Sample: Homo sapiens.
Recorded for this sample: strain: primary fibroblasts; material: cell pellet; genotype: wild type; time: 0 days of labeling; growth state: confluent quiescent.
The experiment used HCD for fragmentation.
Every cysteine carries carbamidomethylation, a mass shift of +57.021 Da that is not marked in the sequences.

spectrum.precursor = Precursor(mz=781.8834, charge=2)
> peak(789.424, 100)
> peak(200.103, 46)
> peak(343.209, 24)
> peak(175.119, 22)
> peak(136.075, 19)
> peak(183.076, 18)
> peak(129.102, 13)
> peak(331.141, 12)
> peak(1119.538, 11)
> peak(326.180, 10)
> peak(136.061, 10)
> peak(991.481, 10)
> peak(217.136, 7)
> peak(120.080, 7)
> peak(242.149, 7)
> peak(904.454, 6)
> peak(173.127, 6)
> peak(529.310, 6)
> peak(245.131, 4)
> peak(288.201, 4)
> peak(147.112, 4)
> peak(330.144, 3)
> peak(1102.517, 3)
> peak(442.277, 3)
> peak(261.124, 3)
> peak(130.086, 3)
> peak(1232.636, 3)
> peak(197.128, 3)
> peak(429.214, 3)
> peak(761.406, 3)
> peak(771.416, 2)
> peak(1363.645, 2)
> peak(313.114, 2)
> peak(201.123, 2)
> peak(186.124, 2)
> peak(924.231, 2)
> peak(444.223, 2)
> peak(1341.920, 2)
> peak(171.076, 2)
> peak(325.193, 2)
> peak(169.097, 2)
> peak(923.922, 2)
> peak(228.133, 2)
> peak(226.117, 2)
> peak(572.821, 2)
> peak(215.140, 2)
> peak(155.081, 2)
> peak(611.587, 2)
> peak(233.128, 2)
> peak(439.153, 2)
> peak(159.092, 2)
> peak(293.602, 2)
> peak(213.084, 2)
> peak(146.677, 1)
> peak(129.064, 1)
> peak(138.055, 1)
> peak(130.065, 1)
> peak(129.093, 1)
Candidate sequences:
1. AQMLQSDPYSVPAR | 0.99
Elemental formula: C67H107N19O22S
Calculated mass: 1561.7559 Da
Precursor mass error: -2.3 ppm
Matched intensity: 77%
Backbone bonds with an ion: 10 of 13
Protein: Vinculin (VCL, P18206)
Location: 92-105
Precursor neutral mass: 1561.752 Da
Ions assigned: 789.424 = y7+ | 200.103 = b2+ | 343.209 = y3+ | 175.119 = y1+ | 136.075 = immonium Y | 183.076 = b2-NH3+ | 331.141 = b3+ | 1119.538 = y10+ | 326.180 = y3-NH3+ | 991.481 = y9+ | 217.136 = internal-ML-CO | 242.149 = internal-LQ | 904.454 = y8+ | 529.310 = y5+ | 245.131 = internal-ML | 1102.517 = y10-NH3+ | 442.277 = y4+ | 261.124 = internal-PY | 1232.636 = y11+ | 197.128 = internal-VP | 771.416 = y7-H2O+ | 1363.645 = y12+ | 444.223 = b4+ | 169.097 = internal-PA | 233.128 = internal-PY-CO